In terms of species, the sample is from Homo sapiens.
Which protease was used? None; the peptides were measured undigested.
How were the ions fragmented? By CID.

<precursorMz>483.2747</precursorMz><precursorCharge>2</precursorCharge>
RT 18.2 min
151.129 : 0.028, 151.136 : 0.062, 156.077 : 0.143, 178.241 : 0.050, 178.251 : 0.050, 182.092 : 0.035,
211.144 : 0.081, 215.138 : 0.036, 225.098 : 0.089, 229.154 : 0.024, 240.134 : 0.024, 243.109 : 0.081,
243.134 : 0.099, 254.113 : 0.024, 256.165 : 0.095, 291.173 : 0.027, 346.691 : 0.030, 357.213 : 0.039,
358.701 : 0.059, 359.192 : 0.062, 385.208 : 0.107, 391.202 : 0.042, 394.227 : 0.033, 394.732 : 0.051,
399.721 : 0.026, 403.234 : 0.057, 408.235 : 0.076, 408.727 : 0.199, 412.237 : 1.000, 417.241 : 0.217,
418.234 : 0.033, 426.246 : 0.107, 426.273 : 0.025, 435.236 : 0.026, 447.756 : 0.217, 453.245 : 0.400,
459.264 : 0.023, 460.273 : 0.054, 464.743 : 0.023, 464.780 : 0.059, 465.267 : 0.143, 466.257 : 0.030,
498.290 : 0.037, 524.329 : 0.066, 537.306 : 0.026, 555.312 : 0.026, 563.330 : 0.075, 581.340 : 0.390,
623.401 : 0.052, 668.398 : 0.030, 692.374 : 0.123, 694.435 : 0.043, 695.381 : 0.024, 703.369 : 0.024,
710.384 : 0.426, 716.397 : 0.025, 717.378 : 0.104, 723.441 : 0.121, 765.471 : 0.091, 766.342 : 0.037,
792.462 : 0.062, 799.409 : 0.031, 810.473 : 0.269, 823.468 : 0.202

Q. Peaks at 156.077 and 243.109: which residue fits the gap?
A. Measured gap 87.032 versus residue mass 87.032: a match to serine (S).

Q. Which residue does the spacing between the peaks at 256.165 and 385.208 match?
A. With a residue mass of 129.043, glutamate (E) matches the gap of 129.043.

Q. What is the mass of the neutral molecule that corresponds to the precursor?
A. 964.535 Da, i.e. (m/z − 1.00728) × 2.

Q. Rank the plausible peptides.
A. AALEKPLSH [very high]

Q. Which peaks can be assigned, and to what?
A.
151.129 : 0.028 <?>, 151.136 : 0.062 <?>, 156.077 : 0.143 <y1+>, 178.241 : 0.050 <?>, 178.251 : 0.050 <?>, 182.092 : 0.035 <?>,
211.144 : 0.081 <PL internal>, 215.138 : 0.036 <LE-CO internal>, 225.098 : 0.089 <y2-H2O+>, 229.154 : 0.024 <?>, 240.134 : 0.024 <?>, 243.109 : 0.081 <y2+>,
243.134 : 0.099 <LE internal>, 254.113 : 0.024 <?>, 256.165 : 0.095 <b3+>, 291.173 : 0.027 <y5++>, 346.691 : 0.030 <y6-H2O++>, 357.213 : 0.039 <a4+>,
358.701 : 0.059 <?>, 359.192 : 0.062 <?>, 385.208 : 0.107 <b4+>, 391.202 : 0.042 <?>, 394.227 : 0.033 <?>, 394.732 : 0.051 <?>,
399.721 : 0.026 <?>, 403.234 : 0.057 <y7-H2O++>, 408.235 : 0.076 <?>, 408.727 : 0.199 <?>, 412.237 : 1.000 <y7++>, 417.241 : 0.217 <?>,
418.234 : 0.033 <?>, 426.246 : 0.107 <?>, 426.273 : 0.025 <KPLS internal>, 435.236 : 0.026 <y4-H2O+>, 447.756 : 0.217 <y8++>, 453.245 : 0.400 <y4+>,
459.264 : 0.023 <?>, 460.273 : 0.054 <?>, 464.743 : 0.023 <?>, 464.780 : 0.059 <?>, 465.267 : 0.143 <?>, 466.257 : 0.030 <?>,
498.290 : 0.037 <?>, 524.329 : 0.066 <?>, 537.306 : 0.026 <?>, 555.312 : 0.026 <?>, 563.330 : 0.075 <y5-H2O+>, 581.340 : 0.390 <y5+>,
623.401 : 0.052 <?>, 668.398 : 0.030 <?>, 692.374 : 0.123 <y6-H2O+>, 694.435 : 0.043 <?>, 695.381 : 0.024 <?>, 703.369 : 0.024 <?>,
710.384 : 0.426 <y6+>, 716.397 : 0.025 <?>, 717.378 : 0.104 <?>, 723.441 : 0.121 <b7+>, 765.471 : 0.091 <?>, 766.342 : 0.037 <?>,
792.462 : 0.062 <b8-H2O+>, 799.409 : 0.031 <?>, 810.473 : 0.269 <b8+>, 823.468 : 0.202 <y7+>

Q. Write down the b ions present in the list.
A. b3, b4, b7 and b8.

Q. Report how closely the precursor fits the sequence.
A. By calculation the m/z is 483.2744, which means an error of +0.7 ppm.

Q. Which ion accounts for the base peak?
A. What appears at m/z 412.237 is y7++, namely the last 7 residues (LEKPLSH), charge 2+.

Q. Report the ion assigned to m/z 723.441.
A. The ion observed at m/z 723.441 is b7+. It represents the first 7 residues (AALEKPL), charge 1+.